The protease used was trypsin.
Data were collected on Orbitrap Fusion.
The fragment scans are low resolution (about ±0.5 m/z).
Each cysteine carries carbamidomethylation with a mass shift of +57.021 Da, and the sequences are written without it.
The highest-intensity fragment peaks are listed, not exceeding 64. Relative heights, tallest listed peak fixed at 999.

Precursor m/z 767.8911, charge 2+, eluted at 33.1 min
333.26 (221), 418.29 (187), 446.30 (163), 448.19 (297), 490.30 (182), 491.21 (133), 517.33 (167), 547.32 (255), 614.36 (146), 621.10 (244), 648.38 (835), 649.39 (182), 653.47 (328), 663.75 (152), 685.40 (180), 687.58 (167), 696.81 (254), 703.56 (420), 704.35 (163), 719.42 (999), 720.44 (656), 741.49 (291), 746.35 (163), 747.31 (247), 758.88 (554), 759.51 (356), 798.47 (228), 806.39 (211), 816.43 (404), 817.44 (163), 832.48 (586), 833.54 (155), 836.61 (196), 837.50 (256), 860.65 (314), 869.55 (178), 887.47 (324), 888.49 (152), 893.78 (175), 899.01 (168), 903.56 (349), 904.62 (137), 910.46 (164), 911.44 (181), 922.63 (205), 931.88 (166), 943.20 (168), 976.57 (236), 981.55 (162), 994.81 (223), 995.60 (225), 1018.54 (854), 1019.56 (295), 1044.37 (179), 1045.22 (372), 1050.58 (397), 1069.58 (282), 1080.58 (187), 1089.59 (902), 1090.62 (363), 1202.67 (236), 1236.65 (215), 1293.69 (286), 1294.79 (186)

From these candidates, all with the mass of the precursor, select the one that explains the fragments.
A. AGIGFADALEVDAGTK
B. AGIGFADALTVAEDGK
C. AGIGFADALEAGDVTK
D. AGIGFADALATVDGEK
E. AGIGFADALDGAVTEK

D, AGIGFADALATVDGEK. Per candidate, the matched b and y ions number 13 for A, 12 for B, 11 for C, 17 for D and 13 for E.

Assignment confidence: firm
What each peak is:
| m/z | ion |
|---|---|
| 333.26 | y3 +GEK |
| 448.19 | y4 +D |
| 547.32 | y5 +V |
| 648.38 | y6 +T |
| 719.42 | y7 +A |
| 832.48 | y8 +L |
| 903.56 | y9 +A |
| 1018.54 | y10 +D |
| 1089.59 | y11 +A |
| 1236.65 | y12 +F |
| 1293.69 | y13 +G |
| 446.30 | b5 |
| 517.33 | b6 +A |
| 816.43 | b9 +DAL |
| 887.47 | b10 +A |
| 1202.67 | b13 +TVD |
| 614.36 | b7-H2O |
| 685.40 | b8-H2O |
| 798.47 | b9-H2O |
| 869.55 | b10-H2O |
| 1069.58 | b12-H2O |
| 418.29 | a5 |
| 758.88 | precursor-H2O++ |
| 649.39 | y6 isotope |
| 817.44 | b9 isotope |
| 833.54 | y8 isotope |
| 888.49 | b10 isotope |
| 904.62 | y9 isotope |
| 1019.56 | y10 isotope |
| 1090.62 | y11 isotope |
| 1294.79 | y13 isotope |